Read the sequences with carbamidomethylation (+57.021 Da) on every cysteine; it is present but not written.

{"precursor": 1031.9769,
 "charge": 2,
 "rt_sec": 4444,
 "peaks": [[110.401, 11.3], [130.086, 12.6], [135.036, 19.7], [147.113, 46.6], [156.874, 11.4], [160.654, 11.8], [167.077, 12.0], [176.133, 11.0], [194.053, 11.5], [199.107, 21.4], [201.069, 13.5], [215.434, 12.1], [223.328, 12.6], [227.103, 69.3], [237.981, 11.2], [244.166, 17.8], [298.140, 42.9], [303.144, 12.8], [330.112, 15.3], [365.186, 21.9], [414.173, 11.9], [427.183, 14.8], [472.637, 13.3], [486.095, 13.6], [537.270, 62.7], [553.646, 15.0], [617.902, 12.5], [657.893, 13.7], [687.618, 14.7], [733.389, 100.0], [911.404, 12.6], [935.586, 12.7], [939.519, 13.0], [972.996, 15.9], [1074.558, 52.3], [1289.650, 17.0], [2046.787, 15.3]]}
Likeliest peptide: MSEPEAETNGGNLPVTASMK
Certainty: 90%
Calculated monoisotopic mass: 2061.9347 Da | Precursor error: +2.2 ppm | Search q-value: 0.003 | Stretches of unproven order: M1-E7, T8-N9, G10-L13, P14-V15, T16-A17, S18-M19
Matched peaks: 733.389: y7 | 227.103: internal-EP | 537.270: y5 | 1074.558: y11 | 147.113: y1 | 298.140: internal-PEA | 365.186: y3 | 199.107: internal-EP-28 | 1289.650: y13 | 330.112: b3-18 | 427.183: internal-EPEA | 201.069: b2-18 | 130.086: y1-17

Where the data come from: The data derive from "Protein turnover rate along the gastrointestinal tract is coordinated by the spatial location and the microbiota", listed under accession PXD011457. The sample under study is from Mus musculus. Recorded for this sample: fraction: SAX fraction pH 11. Proteins were cut into peptides with trypsin. These are HCD spectra.